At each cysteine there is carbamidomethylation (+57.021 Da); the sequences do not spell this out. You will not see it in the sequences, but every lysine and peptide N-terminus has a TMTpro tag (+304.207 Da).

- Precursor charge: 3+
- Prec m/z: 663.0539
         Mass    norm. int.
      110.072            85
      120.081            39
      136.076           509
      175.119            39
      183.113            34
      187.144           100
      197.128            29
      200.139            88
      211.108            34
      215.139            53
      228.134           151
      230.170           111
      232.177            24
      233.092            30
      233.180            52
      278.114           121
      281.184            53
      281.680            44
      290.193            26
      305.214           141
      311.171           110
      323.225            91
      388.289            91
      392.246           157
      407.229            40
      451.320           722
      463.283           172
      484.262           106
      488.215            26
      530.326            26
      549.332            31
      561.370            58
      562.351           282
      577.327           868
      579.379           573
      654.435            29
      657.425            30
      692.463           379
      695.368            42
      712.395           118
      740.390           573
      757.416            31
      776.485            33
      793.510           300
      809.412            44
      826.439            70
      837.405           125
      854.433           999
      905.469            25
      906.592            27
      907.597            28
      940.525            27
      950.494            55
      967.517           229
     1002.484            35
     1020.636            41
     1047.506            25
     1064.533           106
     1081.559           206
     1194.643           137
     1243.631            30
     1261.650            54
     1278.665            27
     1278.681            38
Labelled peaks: 451.320 is y1, 579.379 is y2, 290.193 is y2^2+, 692.463 is y3, 793.510 is y4, 906.592 is y5, 1020.636 is y6, 392.246 is b1, 463.283 is b2, 577.327 is b3, 740.390 is b4, 854.433 is b5, 967.517 is b6, 1081.559 is b7, 1194.643 is b8, 561.370 is y2-18, 562.351 is y2-17, 281.680 is y2-17^2+, 776.485 is y4-17, 837.405 is b5-17, 950.494 is b6-17, 1064.533 is b7-17, 1278.665 is b9-17, 549.332 is a3, 712.395 is a4, 826.439 is a5, 187.144 is internal-LT-28, 197.128 is internal-LT-18, 200.139 is internal-NL-28, 215.139 is internal-LT, 228.134 is internal-NL, 278.114 is internal-NY, 136.076 is imm(Y), 305.214 is cleaved tag, 907.597 is y5 isotope
Best candidate: SANYNLNLTLQK - high
PTMs: only the fixed ones
Theoretical neutral mass: 1986.1395 Da
Mass error: +0.2 ppm
Explained intensity: 84%
Backbone bonds with an ion: 11 of 11
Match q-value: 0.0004
From protein: LIM domain-binding protein 3-like isoform X1 (LOC103060090, A0A9F5MYT2)
Position in protein: 71-82
Protein's organism: Python bivittatus
Measured neutral mass: 1986.140 Da
Residues the ladder does not order: none

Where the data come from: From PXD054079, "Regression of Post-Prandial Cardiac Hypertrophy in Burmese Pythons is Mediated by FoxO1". The biological source of the sample is Python bivittatus. Ventricle lysed in SDS buffer, reduced/alkylated, SP3 digestion with Lys-C/trypsin, TMTpro 16-plex labelling, high-pH reversed-phase fractionation into 12 fractions, nano C18 LC on Q Exactive HF-X, HCD MS2 data-dependent top-15. Cleaved with trypsin. Measurements were performed with Q Exactive HF-X as the instrument. Multiply charged fragments may be listed at their singly charged m/z, since the data were charge-deconvoluted.